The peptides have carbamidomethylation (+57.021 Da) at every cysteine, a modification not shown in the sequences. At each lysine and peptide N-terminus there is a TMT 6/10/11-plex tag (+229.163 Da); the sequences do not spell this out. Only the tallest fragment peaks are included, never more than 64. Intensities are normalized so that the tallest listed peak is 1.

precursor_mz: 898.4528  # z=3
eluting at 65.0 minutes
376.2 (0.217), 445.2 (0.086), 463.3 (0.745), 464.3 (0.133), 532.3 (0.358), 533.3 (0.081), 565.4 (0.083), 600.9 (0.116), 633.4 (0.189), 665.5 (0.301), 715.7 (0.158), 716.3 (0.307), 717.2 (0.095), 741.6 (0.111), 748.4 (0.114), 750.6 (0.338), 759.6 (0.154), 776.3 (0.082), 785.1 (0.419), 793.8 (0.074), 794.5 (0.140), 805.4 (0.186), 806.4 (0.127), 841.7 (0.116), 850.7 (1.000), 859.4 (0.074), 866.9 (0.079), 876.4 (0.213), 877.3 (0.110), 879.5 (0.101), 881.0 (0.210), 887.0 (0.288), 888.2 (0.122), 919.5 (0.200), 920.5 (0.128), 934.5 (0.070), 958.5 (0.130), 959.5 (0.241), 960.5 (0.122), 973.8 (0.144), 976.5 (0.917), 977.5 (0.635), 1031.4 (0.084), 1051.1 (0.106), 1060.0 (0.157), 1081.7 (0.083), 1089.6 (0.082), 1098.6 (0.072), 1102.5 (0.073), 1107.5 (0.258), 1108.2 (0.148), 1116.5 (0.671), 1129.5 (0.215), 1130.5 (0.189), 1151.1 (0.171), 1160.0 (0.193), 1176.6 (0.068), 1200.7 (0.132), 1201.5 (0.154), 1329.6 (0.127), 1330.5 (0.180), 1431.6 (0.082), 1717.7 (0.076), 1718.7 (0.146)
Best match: QSSPSCGPVAETSSIGNGDGISK [99%]
Elemental formula: C105[13C]8H187N29[15N]2O42S
Explained intensity: 73%
Bond coverage: 18 of 22
Protein's organism: Homo sapiens
Measured neutral mass: 2692.337 Da
Peak identities:
m/z 850.7: b15-H2O^2
m/z 976.5: y8
m/z 463.3: y2
m/z 1116.5: b21^2
m/z 977.5: y8 isotope
m/z 532.3: b3
m/z 750.6: b13-H2O^2
m/z 716.3: b5
m/z 665.5: b11^2
m/z 959.5: y8-NH3
m/z 376.2: y1
m/z 1129.5: b9
m/z 876.4: b6
m/z 881.0: y16^2
m/z 919.5: y7
m/z 1130.5: b9 isotope
m/z 633.4: y4
m/z 805.4: y6
m/z 715.7: b12^2
m/z 759.6: b13^2
m/z 973.8: b18^2
m/z 464.3: y2 isotope
m/z 1200.7: b10
m/z 958.5: y8-H2O
m/z 920.5: y7 isotope
m/z 1329.6: b11
m/z 960.5: y8-NH3 isotope
m/z 600.9: b10^2
m/z 748.4: y5
m/z 877.3: b6 isotope
m/z 717.2: b5 isotope
m/z 445.2: b2
m/z 1031.4: b19^2
m/z 565.4: b9^2
m/z 1081.7: y20^2
m/z 1089.6: y9
m/z 533.3: b3 isotope
m/z 1717.7: b15
m/z 793.8: b14-H2O^2
m/z 1176.6: y10

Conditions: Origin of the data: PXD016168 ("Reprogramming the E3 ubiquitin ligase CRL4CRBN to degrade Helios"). Species of origin: Homo sapiens. Sample conditions: run type: fraction series; strain: Jurkat; material: cells; health: T-cell acute lymphoblastic leukemia cell line; time: 4 hours; tmt channels: vehicle (DMSO) x3, ALV1 1 µM, ALV2 1 µM; fraction: 5. Proteins were subjected to digestion with trypsin. Instrument = Orbitrap Fusion Lumos; fragmentation = CID. Expect fragment mass errors of up to 0.5 m/z.